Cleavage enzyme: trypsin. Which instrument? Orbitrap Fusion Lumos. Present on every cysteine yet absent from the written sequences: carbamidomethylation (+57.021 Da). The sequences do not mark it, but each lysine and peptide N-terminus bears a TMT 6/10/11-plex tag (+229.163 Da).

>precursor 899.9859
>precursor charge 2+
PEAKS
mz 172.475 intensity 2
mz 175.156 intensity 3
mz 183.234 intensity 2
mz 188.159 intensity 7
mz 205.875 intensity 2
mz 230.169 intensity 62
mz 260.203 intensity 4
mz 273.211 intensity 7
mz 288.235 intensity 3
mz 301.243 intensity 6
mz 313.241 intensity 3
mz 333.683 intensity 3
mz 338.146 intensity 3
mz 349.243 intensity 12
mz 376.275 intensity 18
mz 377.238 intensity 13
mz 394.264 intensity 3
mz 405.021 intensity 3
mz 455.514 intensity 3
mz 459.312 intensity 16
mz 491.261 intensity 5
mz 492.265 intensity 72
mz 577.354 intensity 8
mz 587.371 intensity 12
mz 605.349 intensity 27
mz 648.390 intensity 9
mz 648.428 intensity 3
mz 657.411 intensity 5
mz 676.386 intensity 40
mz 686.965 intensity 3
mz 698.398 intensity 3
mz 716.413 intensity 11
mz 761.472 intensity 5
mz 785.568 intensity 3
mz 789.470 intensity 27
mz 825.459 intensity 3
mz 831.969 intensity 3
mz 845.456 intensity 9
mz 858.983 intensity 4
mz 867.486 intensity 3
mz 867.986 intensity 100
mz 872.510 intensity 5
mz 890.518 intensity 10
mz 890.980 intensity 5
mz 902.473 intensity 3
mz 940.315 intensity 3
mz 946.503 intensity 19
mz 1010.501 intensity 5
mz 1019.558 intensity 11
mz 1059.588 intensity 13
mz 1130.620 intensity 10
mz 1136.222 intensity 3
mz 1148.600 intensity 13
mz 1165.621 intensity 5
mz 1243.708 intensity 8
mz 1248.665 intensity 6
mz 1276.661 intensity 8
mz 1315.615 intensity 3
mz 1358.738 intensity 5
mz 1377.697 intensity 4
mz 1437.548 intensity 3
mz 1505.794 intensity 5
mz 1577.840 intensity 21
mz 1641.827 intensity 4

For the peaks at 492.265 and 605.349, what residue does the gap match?
The difference is 113.084, which corresponds to leucine or isoleucine (L/I), residue mass 113.084.

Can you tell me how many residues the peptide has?
Residue count: 11.

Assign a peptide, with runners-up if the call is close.
FDLALTEEQM[Oxidation]K
Match confidence: 99%

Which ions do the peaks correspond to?
376.275  y1 +K
1010.501  y6
377.238  b1 +F
492.265  b2 +D
605.349  b3 +L
676.386  b4 +A
789.470  b5 +L
890.518  b6 +T
1019.558  b7 +E
1148.600  b8 +E
1276.661  b9 +Q
459.312  y2-CH4SO
587.371  y3-CH4SO
716.413  y4-CH4SO
845.456  y5-CH4SO
946.503  y6-CH4SO
1059.588  y7-CH4SO
1130.620  y8-CH4SO
1243.708  y9-CH4SO
1358.738  y10-CH4SO
872.510  b6-H2O
349.243  a1
577.354  a3
648.390  a4
761.472  a5
1248.665  a9
867.986  parent-CH4SO++
890.980  parent-H2O++
230.169  whole tag

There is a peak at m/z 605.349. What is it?
m/z 605.349 is identified as b3, representing the first 3 residues (FDL), charge 1+.